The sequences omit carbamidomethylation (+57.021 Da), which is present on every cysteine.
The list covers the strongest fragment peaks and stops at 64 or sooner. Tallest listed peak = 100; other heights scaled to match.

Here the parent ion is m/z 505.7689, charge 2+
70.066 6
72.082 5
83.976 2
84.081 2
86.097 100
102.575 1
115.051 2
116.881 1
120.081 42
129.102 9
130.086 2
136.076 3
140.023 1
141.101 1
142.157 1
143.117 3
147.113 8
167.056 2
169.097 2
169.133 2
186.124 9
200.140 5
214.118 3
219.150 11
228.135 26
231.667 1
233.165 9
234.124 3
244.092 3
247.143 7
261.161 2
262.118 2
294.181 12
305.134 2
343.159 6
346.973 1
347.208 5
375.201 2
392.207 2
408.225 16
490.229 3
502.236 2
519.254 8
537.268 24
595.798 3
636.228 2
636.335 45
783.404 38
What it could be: {"GGLFVENFK": 0.99}
Chemical formula: C48H71N11O13
Theoretical neutral mass: 1009.5233 Da
Precursor mass error: -0.0 ppm
Matched intensity: 89%
Bond coverage: 7 of 8
Observed mass: 1009.523 Da
Termini: one end was not made by the enzyme
Fragment ions:
m/z 86.10: imm(L/I)
m/z 636.34: y5+
m/z 120.08: imm(F)
m/z 783.40: y6+
m/z 228.14: b3+
m/z 537.27: y4+
m/z 408.23: y3+
m/z 294.18: y2+
m/z 219.15: FV-CO internal
m/z 129.10: y1-H2O+
m/z 233.17: LF-CO internal
m/z 519.25: y4-H2O+
m/z 147.11: y1+
m/z 247.14: FV internal
m/z 343.16: VEN internal
m/z 72.08: imm(V)
m/z 200.14: a3+
m/z 347.21: a4+
m/z 490.23: FVEN internal
m/z 234.12: NF-CO internal
m/z 244.09: EN internal
m/z 375.20: b4+
m/z 84.08: imm(K-NH3)
m/z 130.09: y1-NH3+
m/z 392.21: y6++
m/z 115.05: b2+
m/z 261.16: LF internal
m/z 262.12: NF internal

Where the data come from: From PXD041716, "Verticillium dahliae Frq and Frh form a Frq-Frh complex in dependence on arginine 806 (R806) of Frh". The sample is from Verticillium dahliae JR2. The sample: strain: JR2; material: mycelium; medium: simulated xylem medium; time: 2 days; extract: GFP pull-down eluate. Protein cleavage by trypsin. The instrument used was Q Exactive HF. Processing: isotope clusters collapsed and converted to charge 1; other peaks left as measured.